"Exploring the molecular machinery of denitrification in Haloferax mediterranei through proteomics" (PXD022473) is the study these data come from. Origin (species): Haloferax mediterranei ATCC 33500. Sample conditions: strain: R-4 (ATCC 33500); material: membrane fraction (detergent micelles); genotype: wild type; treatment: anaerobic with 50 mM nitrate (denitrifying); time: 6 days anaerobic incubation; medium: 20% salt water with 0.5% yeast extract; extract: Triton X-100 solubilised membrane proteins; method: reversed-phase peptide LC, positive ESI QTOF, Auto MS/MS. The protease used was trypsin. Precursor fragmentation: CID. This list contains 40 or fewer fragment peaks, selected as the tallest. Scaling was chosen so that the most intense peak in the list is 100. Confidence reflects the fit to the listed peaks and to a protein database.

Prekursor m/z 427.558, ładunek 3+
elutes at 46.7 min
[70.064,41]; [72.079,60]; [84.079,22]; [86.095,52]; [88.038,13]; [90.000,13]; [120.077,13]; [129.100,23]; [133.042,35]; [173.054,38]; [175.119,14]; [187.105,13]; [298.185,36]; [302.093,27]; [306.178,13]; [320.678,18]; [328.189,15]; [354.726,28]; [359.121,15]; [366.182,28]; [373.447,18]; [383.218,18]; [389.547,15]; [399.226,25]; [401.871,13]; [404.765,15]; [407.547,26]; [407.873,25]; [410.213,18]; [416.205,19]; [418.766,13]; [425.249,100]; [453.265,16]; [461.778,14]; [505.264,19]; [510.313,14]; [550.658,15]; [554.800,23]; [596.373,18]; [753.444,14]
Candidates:
* N[Deamidated]GDADVILVHAR (prob. 95%)
Mods: deamidation on N1
Theoretical neutral mass: 1279.6521 Da
Intensity explained: 37%
Cleavages seen: 6 of 11
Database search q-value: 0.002
Stretches of unproven order: N1-G2, D3-A4, D5-V6, L8-V9, H10-A11
Peaks accounted for: 175.119 -> y1+, 383.218 -> y3+, 298.185 -> y5++, 354.726 -> y6++, 461.778 -> y8++, 554.800 -> y10++, 173.054 -> b2+, 359.121 -> b4+, 366.182 -> y3-NH3+, 453.265 -> y8-NH3++, 88.038 -> a1+, 72.079 -> imm. V, 86.095 -> imm. L/I